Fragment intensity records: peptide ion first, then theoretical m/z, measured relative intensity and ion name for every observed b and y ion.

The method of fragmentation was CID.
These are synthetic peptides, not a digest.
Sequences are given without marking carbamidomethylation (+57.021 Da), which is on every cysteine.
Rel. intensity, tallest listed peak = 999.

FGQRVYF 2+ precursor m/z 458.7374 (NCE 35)
166.086	490	y1
205.097	70	b2
292.663	10	y4^2+
294.666	30	b5^2+
329.150	480	y2
333.156	30	b3
356.692	40	y5^2+
376.198	619	b6^2+
385.203	60	y6^2+
428.218	70	y3
489.257	100	b4
584.319	110	y4
588.325	579	b5
712.378	160	y5
751.389	999	b6
769.399	140	y6

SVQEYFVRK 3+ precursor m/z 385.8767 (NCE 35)
187.108	310	b2
275.179	10	y4^2+
315.166	20	b3
356.711	90	y5^2+
421.232	170	y6^2+
444.209	10	b4
485.261	999	y7^2+
505.259	10	b8^2+
534.795	90	y8^2+
549.351	10	y4
712.414	10	y5

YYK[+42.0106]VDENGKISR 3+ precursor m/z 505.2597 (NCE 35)
175.119	80	y1
188.121	20	y3^2+
249.123	30	b3^2+
262.151	480	y2
280.679	80	y5^2+
298.658	549	b4^2+
327.134	280	b2
337.701	50	y6^2+
356.171	30	b5^2+
375.235	999	y3
420.692	20	b6^2+
459.736	150	y8^2+
477.714	70	b7^2+
497.239	500	b3
560.352	60	y5
570.272	290	b9^2+
594.323	869	y10^2+
596.308	70	b4
626.814	140	b10^2+
670.330	80	b11^2+
674.394	10	y6
675.854	320	y11^2+
711.335	60	b5
840.377	30	b6
1011.442	40	b8
1139.537	20	b9

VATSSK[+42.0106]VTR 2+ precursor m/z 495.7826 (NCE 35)
171.113	210	b2
175.119	90	y1
272.160	130	b3
273.174	20	y4^2+
276.167	270	y2
359.193	40	b4
360.206	20	y6^2+
375.235	140	y3
410.730	999	y7^2+
446.225	140	b5
545.341	170	y4
616.330	70	b6
632.373	250	y5
715.398	140	b7
719.405	340	y6
816.446	90	b8
820.452	849	y7
891.489	60	y8

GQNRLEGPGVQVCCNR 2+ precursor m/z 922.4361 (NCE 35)
449.193	40	y3
456.231	80	b4
496.724	20	y8^2+
568.794	40	b11^2+
569.315	60	b5
609.223	80	y4
618.328	40	b12^2+
638.282	60	y11^2+
694.824	40	y12^2+
698.358	659	b6
708.292	60	y5
755.379	80	b7
772.875	20	y13^2+
829.896	60	y14^2+
835.380	40	b15^2+
836.350	100	y6
852.432	40	b8
893.925	100	y15^2+
909.454	40	b9
992.440	40	y8
1008.522	80	b10
1089.493	160	y9
1136.581	100	b11
1146.514	999	y10
1235.649	140	b12
1275.557	160	y11
1388.641	160	y12
1395.680	60	b13
1555.710	20	b14
1669.753	80	b15

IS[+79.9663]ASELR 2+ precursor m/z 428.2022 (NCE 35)
175.119	120	y1
252.642	40	y4^2+
281.090	350	b2
288.203	999	y2
352.127	60	b3
371.660	180	y6^2+
417.246	90	y3
439.159	10	b4
504.278	270	y4
568.201	180	b5
575.315	649	y5
742.313	410	y6

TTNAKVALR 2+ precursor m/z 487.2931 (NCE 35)
175.119	539	y1
203.103	130	b2
258.642	10	b5^2+
288.203	100	y2
293.705	100	y5^2+
317.146	70	b3
329.224	70	y6^2+
359.240	440	y3
386.245	949	y7^2+
388.183	220	b4
400.237	90	b8^2+
436.769	420	y8^2+
458.309	999	y4
516.278	50	b5
586.404	659	y5
615.346	140	b6
657.441	390	y6
686.383	50	b7
771.484	440	y7
799.467	80	b8

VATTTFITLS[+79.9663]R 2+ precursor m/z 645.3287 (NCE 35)
272.160	110	b3
342.117	210	y2
373.208	60	b4
455.201	140	y3
459.228	90	y7^2+
474.256	160	b5
509.752	140	y8^2+
556.249	999	y4
560.276	729	y9^2+
595.794	390	y10^2+
621.324	390	b6
669.333	809	y5
734.408	300	b7
816.402	899	y6
835.456	80	b8
917.449	450	y7
948.540	80	b9
1018.497	300	y8
1115.538	40	b10
1119.545	250	y9
1190.582	30	y10